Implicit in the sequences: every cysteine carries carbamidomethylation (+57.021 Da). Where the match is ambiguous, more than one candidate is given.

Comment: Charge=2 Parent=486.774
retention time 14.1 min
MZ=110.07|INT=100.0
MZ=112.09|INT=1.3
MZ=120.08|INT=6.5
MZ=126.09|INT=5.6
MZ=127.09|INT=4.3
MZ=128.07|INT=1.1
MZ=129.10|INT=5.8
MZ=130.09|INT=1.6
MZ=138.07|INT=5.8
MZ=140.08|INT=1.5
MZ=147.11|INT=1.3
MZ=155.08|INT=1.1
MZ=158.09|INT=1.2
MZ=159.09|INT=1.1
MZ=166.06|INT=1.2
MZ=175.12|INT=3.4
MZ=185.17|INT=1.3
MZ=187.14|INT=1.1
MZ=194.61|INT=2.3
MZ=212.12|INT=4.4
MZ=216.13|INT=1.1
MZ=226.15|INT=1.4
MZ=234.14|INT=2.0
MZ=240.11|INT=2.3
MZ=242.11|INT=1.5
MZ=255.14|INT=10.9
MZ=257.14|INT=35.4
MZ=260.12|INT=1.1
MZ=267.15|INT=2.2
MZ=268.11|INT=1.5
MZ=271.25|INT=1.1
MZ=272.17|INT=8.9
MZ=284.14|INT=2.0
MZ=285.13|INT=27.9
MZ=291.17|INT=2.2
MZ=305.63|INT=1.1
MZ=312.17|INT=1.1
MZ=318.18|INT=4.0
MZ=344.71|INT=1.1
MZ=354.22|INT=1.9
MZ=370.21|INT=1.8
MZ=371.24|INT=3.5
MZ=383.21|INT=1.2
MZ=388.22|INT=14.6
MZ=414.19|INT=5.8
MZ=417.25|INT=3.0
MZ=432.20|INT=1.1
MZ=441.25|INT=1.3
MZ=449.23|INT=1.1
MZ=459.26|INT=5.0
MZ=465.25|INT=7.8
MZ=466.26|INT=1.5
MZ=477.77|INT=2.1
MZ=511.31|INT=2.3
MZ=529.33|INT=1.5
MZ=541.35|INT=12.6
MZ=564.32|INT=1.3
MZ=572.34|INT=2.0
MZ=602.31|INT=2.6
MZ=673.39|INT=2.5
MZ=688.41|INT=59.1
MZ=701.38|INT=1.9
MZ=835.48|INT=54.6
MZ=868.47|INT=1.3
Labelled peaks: 175.12 = y1 +R, 272.17 = y2 +P, 371.24 = y3 +V, 541.35 = y4 +K(+42.01), 688.41 = y5 +F, 344.71 = y5^2+, 835.48 = y6 +F, 285.13 = b2 +HF, 432.20 = b3 +F, 602.31 = b4 +K(+42.01), 701.38 = b5 +V, 158.09 = y1-NH3, 255.14 = y2-NH3, 354.22 = y3-NH3, 414.19 = b3-H2O, 257.14 = a2, 673.39 = a5, 477.77 = precursor-H2O^2+, 318.18 = internal-FK(+42.01), 417.25 = internal-FK(+42.01)V, 465.25 = internal-FFK(+42.01), 564.32 = internal-FFK(+42.01)V, 110.07 = H immonium, 112.09 = R-NH3 immonium, 120.08 = F immonium, 126.09 = K(ac)-NH3 immonium
Best hit: HFFK(+42.01)VPR (confidence 0.99)
Modifications: acetylation on K4; Chemical formula: C48H69N13O9; Calculated monoisotopic mass: 971.5341 Da; Share of listed intensity explained: 81%; Bonds covered: 6 of 6; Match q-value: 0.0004; Species: Streptomyces coelicolor; Precursor neutral mass: 971.533 Da; Stretches of unproven order: none

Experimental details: The sample was prepared from Streptomyces coelicolor. Sample conditions: strain: M145; material: mycelium cells; medium: TSB with 50 mM glucose; time: log phase, 2 days. The proteins were cleaved with trypsin. Instrument used: Q Exactive HF-X. Fragmentation used: HCD.